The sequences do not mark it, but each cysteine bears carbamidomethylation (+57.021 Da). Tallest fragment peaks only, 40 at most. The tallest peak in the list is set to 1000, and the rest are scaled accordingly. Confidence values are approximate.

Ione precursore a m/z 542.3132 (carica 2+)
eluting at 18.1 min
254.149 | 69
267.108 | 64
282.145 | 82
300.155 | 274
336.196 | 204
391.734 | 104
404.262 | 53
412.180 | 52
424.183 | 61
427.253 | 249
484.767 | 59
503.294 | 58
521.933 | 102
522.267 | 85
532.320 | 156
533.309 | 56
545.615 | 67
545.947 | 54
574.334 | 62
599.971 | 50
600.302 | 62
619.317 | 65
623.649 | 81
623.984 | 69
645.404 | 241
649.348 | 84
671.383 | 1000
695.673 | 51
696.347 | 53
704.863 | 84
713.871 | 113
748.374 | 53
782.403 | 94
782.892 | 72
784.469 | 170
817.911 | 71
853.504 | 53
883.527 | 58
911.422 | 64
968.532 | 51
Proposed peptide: EAVLPAAVSAR
Match confidence: 99%
Competing matches: -
Modified residues: none; Calculated monoisotopic mass: 1082.6084 Da; Error: +3.2 ppm; Backbone bonds with an ion: 4 of 10; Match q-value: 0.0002
Fragment assignments:
m/z 503.29: y5
m/z 574.33: y6
m/z 671.38: y7
m/z 336.20: y7++
m/z 784.47: y8
m/z 300.16: b3
m/z 282.15: b3-H2O
m/z 533.31: precursor-H2O++

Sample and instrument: Proteolytic enzyme: trypsin. The instrument in this experiment was Orbitrap Exploris 480; ions were fragmented by HCD.